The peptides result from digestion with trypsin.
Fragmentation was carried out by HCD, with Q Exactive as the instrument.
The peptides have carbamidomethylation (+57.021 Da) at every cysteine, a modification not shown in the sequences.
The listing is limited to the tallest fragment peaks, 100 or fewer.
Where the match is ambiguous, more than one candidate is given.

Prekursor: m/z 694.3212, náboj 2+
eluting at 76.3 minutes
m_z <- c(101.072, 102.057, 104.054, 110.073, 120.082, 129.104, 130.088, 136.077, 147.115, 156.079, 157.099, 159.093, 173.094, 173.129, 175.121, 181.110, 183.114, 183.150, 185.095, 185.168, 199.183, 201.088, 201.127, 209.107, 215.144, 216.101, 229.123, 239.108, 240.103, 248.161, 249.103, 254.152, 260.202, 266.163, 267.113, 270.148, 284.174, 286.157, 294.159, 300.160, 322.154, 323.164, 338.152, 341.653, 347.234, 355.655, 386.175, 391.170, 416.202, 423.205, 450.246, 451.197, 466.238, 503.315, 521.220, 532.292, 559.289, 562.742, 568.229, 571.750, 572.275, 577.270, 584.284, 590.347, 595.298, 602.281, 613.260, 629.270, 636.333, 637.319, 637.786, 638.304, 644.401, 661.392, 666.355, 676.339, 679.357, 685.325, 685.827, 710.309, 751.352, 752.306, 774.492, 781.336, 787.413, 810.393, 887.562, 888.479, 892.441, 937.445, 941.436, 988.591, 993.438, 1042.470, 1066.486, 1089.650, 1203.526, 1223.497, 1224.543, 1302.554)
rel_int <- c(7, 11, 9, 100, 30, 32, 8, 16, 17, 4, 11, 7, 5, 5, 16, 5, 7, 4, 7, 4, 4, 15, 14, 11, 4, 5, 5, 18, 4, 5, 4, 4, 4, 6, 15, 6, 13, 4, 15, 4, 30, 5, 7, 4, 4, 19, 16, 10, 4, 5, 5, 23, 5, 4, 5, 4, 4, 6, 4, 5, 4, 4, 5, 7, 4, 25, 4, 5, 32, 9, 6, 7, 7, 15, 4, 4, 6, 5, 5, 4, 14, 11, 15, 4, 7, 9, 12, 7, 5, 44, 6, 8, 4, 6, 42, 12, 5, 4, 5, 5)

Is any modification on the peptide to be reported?
Yes. The peptide carries the following: acetylation on the N-terminus.

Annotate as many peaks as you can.
110.073 → immonium H
937.445 → y6
1066.486 → y7
636.333 → y4
322.154 → b3
120.082 → immonium F
602.281 → y8++
451.197 → b4
175.121 → y1
294.159 → a3
267.113 → int. HE
751.352 → y5
102.057 → immonium E
209.107 → int. AH
752.306 → b6
157.099 → a2
101.072 → immonium Q
338.152 → int. AHE
159.093 → immonium W
185.095 → b2
637.786 → y9++
685.827 → p-H2O++ iso1
629.270 → y9-NH3++
685.325 → p-H2O++
181.110 → int. AH-CO
450.246 → y3
1203.526 → y8
423.205 → a4
249.103 → int. HE-H2O
286.157 → y2-NH3

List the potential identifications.
(ac)-AAHEWDWFQR (confidence 99%)
Probably co-isolated: EAVTTLIASGVSIK (2+, m/z 694.91): y1 147.115, b2 201.088, y2 260.202, b3 300.160, y3 347.234, y7 661.392, y9 887.562